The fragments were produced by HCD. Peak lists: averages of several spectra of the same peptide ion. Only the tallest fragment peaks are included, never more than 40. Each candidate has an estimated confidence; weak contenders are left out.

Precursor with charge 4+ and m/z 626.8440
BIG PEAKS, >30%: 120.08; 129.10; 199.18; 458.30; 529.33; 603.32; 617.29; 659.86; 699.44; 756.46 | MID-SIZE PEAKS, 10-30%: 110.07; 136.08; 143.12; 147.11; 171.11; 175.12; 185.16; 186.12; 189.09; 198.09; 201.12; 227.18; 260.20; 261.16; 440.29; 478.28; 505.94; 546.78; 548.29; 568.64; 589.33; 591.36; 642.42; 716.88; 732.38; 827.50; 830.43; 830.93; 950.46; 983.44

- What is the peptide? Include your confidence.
  LLEHC(cam)KPDVIINTGSAGGLAPTLK (confidence 0.99)

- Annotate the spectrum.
  Imm-H: 110.07
y1-H2O: 129.10
GL-CO internal: 143.12
y1: 147.11
GL internal: 171.11
a2: 199.18
b2: 227.18
y2: 260.20
y4-H2O: 440.29
y4: 458.30
y5: 529.33
b9^2+: 546.78
b10^2+: 603.32
y6: 642.42
b11^2+: 659.86
y7: 699.44
b12^2+: 716.88
y8: 756.46
y9: 827.50
b15-H2O^2+: 830.43
b15-NH3^2+: 830.93

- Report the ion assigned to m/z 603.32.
  m/z 603.32 = b10^2+; the first 10 residues (LLEHCKPDVI), charge 2+.

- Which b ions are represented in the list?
  b2, b9, b10, b11 and b12.

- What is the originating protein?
  5'-methylthioadenosine/S-adenosylhomocysteine nucleosidase (mtnN, P0AF12), residues 62 to 85.